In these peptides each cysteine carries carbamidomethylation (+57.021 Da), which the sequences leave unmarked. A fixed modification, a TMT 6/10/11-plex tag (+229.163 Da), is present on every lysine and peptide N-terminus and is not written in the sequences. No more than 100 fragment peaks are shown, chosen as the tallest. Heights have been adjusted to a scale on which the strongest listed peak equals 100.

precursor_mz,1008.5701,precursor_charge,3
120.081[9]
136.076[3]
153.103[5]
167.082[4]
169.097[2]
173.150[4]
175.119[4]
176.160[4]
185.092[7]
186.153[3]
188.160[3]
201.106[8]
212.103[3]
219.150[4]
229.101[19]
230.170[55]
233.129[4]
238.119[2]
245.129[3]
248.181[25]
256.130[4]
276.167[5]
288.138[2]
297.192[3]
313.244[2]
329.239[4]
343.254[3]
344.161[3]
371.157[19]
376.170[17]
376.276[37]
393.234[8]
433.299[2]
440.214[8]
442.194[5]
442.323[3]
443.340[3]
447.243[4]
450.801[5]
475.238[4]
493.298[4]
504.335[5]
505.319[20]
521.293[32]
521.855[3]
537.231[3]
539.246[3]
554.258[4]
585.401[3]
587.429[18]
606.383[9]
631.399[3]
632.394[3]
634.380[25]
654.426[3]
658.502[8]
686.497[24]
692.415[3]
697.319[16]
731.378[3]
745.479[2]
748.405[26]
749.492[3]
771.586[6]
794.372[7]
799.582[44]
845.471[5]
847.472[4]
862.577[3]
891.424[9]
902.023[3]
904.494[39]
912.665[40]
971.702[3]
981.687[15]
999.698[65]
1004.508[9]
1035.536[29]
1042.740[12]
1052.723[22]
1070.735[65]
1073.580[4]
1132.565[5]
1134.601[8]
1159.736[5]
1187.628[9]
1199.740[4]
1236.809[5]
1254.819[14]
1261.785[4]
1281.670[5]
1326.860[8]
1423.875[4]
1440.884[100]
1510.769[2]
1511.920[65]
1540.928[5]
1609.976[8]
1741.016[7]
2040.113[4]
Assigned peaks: F immonium at 120.081, int PS-18 at 167.082, int AP at 169.097, int PS at 185.092, int PM-28 at 201.106, int PM at 229.101, whole tag at 230.170, int SAP-18 at 238.119, int SAP at 256.130, int VMG at 288.138, int PSAD at 371.157, int PMF at 376.170, y1 at 376.276, int PSADA at 442.194, int PMFV at 475.238, y2 at 505.319, int PSADAP at 539.246, b1 at 587.429, b9-18^2+ at 654.426, a2 at 658.502, b2 at 686.497, y4-17 at 731.378, y4 at 748.405, a3 at 771.586, b3 at 799.582, y5 at 847.472, y6 at 904.494, b4 at 912.665, a5 at 971.702, b5-18 at 981.687, b5 at 999.698, y7 at 1035.536, a6 at 1042.740, b6-18 at 1052.723, b6 at 1070.735, y8 at 1134.601, b8-18 at 1236.809, b8 at 1254.819, y9 at 1281.670, b10 at 1440.884, b11 at 1511.920
Putative peptide: KVIISAPSADAPMFVMGVNEEK selected as M+3 (99%)
Calculated mass: 3019.6695 Da; Intensity explained: 71%; Measured neutral mass: 3022.688 Da (M+3 peak)

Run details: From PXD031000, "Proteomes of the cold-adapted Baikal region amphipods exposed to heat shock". Sample details: organism: Eulimnogammarus cyaneus; material: whole body; mixed conditions: heat shock (24.6 °C, 24 h), control 6 °C before and after exposition, pooled reference. enzyme=trypsin. Instrument: Q Exactive. Processing: isotope clusters collapsed and converted to charge 1; other peaks left as measured.